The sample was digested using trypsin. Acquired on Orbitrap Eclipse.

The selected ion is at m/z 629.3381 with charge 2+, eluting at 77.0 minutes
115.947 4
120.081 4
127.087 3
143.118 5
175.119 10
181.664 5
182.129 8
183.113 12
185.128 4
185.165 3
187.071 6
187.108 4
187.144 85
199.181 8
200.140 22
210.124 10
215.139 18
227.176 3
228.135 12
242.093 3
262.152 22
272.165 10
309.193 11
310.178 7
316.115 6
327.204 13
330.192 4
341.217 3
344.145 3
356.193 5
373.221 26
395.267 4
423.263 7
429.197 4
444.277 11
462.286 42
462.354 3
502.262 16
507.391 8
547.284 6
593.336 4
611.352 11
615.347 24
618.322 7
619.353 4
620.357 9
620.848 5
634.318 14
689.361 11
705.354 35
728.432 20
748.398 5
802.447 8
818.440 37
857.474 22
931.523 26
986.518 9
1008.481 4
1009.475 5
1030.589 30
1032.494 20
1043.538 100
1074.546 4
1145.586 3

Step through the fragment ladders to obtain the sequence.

From precursor m/z 629.3381 and charge 2+, the neutral mass comes to 1256.662 Da.

The y series goes from the C-terminus, and its starting value is water plus a proton (19.018):
y1 175.119: +156.101 = R
y3 373.221: +198.102 = maybe P + T; order not shown
y4 502.262: +129.041 = E
y5 615.347: +113.085 = L/I
y6 728.432: +113.085 = L/I
y7 857.474: +129.042 = E
y8 986.518: +129.044 = E
y9 1043.538: +57.020 = G
Going from the last y ion to the whole peptide (MH+): 214.13 = maybe L/I + T; order not shown

The steps fix <gap 214.13>GEELLE<gap 198.102>R, where a mass stands for residues that they leave open. I and L are not distinguished.

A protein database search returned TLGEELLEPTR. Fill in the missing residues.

Gap 214.13 -> TL (214.132)
Gap 198.102 -> PT (198.100)
Calculated mass 1256.661 Da; observed 1256.662 Da.

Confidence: 99%
Assignments: 175.12 = y1, 187.07 = internal GE, 187.14 = a2, 199.18 = internal LL-CO, 215.14 = b2, 227.18 = internal LL, 316.12 = internal GEE, 356.19 = y3-NH3, 373.22 = y3, 429.20 = internal LGEE, 502.26 = y4, 615.35 = y5, 728.43 = y6, 857.47 = y7, 986.52 = y8, 1043.54 = y9
Looks chimeric with: QVVILASGLDSR (2+, m/z 629.36): 228.14 = b2, 262.15 = y2, 327.20 = b3, 547.28 = y5, 634.32 = y6, 705.35 = y7, 818.44 = y8, 931.52 = y9, 1030.59 = y10